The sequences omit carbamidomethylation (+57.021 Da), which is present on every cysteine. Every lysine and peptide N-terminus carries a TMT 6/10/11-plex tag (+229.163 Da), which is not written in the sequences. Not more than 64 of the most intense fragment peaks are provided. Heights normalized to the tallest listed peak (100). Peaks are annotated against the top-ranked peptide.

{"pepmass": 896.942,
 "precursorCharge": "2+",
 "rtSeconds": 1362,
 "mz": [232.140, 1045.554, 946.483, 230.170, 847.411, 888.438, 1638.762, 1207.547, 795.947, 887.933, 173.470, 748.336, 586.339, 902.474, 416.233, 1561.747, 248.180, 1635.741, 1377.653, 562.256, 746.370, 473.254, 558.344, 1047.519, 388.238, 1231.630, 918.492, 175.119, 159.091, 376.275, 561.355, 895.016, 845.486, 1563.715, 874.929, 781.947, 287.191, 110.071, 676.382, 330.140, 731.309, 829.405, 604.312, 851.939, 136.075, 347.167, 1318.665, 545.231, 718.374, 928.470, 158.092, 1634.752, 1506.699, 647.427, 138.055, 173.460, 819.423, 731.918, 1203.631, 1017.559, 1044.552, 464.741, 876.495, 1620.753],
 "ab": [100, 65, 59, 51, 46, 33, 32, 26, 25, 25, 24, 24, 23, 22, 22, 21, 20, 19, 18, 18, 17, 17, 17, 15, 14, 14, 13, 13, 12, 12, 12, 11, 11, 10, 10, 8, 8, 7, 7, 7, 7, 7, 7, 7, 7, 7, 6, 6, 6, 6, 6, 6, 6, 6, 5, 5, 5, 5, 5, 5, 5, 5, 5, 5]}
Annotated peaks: 175.119: y1, 232.140: y2, 347.167: y3, 562.256: y5, 748.336: y6, 1047.519: y9, 1207.547: y10, 1377.653: y12, 1506.699: y13, 287.191: b1, 416.233: b2, 473.254: b3, 586.339: b4, 746.370: b5, 847.411: b6, 946.483: b7, 1045.554: b8, 1231.630: b9, 1318.665: b10, 1561.747: b12, 158.092: y1-NH3, 330.140: y3-NH3, 545.231: y5-NH3, 731.309: y6-NH3, 829.405: b6-H2O, 928.470: b7-H2O, 388.238: a2, 558.344: a4, 718.374: a5, 819.423: a6, 918.492: a7, 1017.559: a8, 1203.631: a9, 887.933: precursor-H2O++, 888.438: precursor-NH3++, 159.091: immonium W, 230.170: whole tag
Proposed peptide: GEGICTVVWSQDGR, 99%
Calculated monoisotopic mass: 1791.8777 Da
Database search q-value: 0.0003
Protein: Striatin N-terminal domain-containing protein (CTHT_0007560, G0RYQ9)
Organism: Chaetomium thermophilum
Measured neutral mass: 1791.869 Da
Order taken from the database: none

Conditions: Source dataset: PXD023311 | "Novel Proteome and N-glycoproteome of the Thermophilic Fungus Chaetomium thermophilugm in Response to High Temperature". The origin of the sample is Thermochaetoides thermophila. The sample: strain: CGMCC 3.17990; material: mycelium; medium: CCM medium; time: 3 days growth; temperature: 30, 50 and 55 °C mixed in one TMT set; fraction: 17. Digestion was done with trypsin. Mass spectrometer Q Exactive Plus, fragmentation HCD.